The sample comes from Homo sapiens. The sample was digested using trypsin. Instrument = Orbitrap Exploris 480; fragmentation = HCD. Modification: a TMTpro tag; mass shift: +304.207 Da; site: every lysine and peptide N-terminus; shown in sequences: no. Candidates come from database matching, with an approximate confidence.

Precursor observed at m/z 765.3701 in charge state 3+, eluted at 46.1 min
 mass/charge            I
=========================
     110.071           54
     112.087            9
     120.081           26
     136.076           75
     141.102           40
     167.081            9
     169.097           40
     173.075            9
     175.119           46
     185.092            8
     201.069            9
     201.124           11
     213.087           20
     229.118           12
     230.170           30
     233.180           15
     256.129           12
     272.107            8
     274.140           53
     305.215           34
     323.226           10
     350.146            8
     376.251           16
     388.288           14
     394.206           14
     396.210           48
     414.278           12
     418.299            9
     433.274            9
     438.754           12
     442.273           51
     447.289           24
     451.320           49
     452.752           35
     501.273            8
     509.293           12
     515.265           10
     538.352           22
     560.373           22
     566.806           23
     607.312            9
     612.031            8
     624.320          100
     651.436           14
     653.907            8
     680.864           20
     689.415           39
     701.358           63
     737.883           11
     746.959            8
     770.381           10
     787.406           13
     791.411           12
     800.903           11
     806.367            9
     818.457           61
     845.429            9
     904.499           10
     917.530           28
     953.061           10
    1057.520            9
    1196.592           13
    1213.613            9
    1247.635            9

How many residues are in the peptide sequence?
Length: 19 residues.

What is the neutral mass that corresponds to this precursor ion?
2293.088 Da = 3 × (m/z − 1.00728).

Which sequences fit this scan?
HPHDIIDDINSGAVECPAS
Reliability: confident

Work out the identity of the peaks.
{"y(3)": 274.140, "b(1)": 442.273, "b(4)": 791.411, "b(4)++": 396.210, "b(5)": 904.499, "b(5)++": 452.752, "b(6)++": 509.293, "b(7)++": 566.806, "b(8)": 1247.635, "b(8)++": 624.320, "b(9)++": 680.864, "b(10)++": 737.883, "b(13)++": 845.429, "y(3)-H2O": 256.129, "b(12)-H2O++": 800.903, "a(1)": 414.278, "internal-CPA": 272.107, "internal-PHD": 350.146, "immonium H": 110.071, "tag ion": 305.215}

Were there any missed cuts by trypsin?
There are none.

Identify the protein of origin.
Large ribosomal subunit protein uL11 (RPL12, P30050), residues 147 to 165.

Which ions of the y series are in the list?
y3.